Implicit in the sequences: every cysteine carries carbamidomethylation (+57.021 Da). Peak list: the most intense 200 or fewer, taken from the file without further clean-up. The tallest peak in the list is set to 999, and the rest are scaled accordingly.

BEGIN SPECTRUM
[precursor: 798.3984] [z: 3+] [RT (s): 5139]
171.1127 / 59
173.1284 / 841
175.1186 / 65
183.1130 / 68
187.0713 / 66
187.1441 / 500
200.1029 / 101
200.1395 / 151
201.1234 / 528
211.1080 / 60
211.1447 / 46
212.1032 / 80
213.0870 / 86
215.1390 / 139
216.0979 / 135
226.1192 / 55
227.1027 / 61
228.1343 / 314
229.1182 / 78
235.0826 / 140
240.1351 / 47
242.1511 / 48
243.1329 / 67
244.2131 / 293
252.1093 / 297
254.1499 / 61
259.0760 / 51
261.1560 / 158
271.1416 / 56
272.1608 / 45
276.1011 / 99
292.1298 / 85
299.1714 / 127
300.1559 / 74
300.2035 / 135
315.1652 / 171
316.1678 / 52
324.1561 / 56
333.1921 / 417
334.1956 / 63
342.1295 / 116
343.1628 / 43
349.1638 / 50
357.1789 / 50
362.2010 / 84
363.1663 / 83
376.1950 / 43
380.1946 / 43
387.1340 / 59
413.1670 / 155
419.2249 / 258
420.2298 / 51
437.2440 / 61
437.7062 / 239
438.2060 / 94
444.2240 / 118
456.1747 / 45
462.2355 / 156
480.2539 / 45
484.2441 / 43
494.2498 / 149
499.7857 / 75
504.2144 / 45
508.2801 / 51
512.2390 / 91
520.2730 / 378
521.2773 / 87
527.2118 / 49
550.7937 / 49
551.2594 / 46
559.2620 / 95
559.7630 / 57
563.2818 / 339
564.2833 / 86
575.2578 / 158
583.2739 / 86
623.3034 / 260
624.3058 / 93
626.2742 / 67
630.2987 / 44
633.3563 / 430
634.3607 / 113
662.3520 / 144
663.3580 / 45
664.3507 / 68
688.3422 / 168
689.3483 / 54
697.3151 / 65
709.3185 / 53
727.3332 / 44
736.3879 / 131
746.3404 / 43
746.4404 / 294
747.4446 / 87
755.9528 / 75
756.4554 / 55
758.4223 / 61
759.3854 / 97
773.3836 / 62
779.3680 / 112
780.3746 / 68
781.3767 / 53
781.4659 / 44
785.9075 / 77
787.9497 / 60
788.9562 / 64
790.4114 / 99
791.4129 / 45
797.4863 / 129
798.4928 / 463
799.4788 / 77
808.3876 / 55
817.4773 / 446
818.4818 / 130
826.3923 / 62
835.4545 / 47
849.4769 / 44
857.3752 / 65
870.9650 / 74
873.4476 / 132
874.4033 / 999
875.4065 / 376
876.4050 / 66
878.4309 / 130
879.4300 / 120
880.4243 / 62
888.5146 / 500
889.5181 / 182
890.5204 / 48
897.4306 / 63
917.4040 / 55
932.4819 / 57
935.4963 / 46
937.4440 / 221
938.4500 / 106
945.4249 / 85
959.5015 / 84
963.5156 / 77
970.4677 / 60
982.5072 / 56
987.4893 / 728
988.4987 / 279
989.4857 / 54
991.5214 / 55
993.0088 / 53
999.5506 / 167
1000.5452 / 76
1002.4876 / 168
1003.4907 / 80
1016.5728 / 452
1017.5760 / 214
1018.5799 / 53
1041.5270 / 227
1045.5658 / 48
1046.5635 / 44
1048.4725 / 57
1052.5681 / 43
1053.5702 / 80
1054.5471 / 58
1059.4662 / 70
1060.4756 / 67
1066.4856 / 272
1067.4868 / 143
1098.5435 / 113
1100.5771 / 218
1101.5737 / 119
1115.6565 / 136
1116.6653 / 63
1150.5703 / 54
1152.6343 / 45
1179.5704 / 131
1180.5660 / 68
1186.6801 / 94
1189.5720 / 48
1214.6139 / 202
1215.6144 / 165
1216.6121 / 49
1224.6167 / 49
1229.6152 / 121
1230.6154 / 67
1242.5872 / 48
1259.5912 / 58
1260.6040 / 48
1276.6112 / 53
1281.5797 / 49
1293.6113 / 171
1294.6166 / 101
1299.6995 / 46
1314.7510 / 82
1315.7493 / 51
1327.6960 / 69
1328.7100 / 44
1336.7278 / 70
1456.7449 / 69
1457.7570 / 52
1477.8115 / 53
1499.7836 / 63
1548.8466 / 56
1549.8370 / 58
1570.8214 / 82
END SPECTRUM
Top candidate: NHPPEIADILNLEM[+15.9949]QVTEWK
Estimated confidence: almost certain
Other candidates: none close
Precursor error: +0.0 ppm | Bonds covered: 16 of 19 | Protein: asparagine--tRNA ligase (EHI_126920, C4LWW8) | Location: 93-112
Annotation:
mz,ion
333.1921,y2
462.2355,y3
563.2818,y4
662.3520,y5
790.4114,y6
937.4440,y7
1066.4856,y8
1179.5704,y9
1293.6113,y10
252.1093,b2
349.1638,b3
575.2578,b5
688.3422,b6
759.3854,b7
380.1946,b7 2+
874.4033,b8
437.7062,b8 2+
987.4893,b9
494.2498,b9 2+
1100.5771,b10
550.7937,b10 2+
1214.6139,b11
1327.6960,b12
664.3507,b12 2+
1456.7449,b13
444.2240,y3-H2O
773.3836,y6-NH3
873.4476,y7-CH4SO
1002.4876,y8-CH4SO
1048.4725,y8-H2O
1229.6152,y10-CH4SO
235.0826,b2-NH3
857.3752,b8-NH3
970.4677,b9-NH3
1299.6995,a12
300.1559,internal IAD
324.1561,internal PPE
357.1789,internal NLE
504.2144,internal NLEM[+15.9949]
508.2801,internal PPEIA
623.3034,internal PPEIAD
334.1956,y2 isotope
438.2060,b8 2+ isotope
564.2833,y4 isotope
624.3058,internal PPEIAD isotope
663.3580,y5 isotope
689.3483,b6 isotope
791.4129,y6 isotope
875.4065,b8 isotope
876.4050,b8 2nd isotope
938.4500,y7 isotope
988.4987,b9 isotope
1003.4907,y8-CH4SO isotope
1067.4868,y8 isotope
1101.5737,b10 isotope
1180.5660,y9 isotope
1215.6144,b11 isotope
1216.6121,b11 2nd isotope
1230.6154,y10-CH4SO isotope
1294.6166,y10 isotope
1328.7100,b12 isotope
1457.7570,b13 isotope

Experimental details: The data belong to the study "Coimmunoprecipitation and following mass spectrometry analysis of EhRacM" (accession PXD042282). The material is from Entamoeba histolytica HM-1:IMSS. Recorded for this sample: strain: HM-1:IMSS; material: trophozoites; genotype: empty vector (pEhEx-HA mock); treatment: DSP crosslinking; medium: BIS medium; extract: anti-HA co-immunoprecipitation eluate. Enzymatic digestion was performed using trypsin. Instrument used: Orbitrap Fusion Lumos.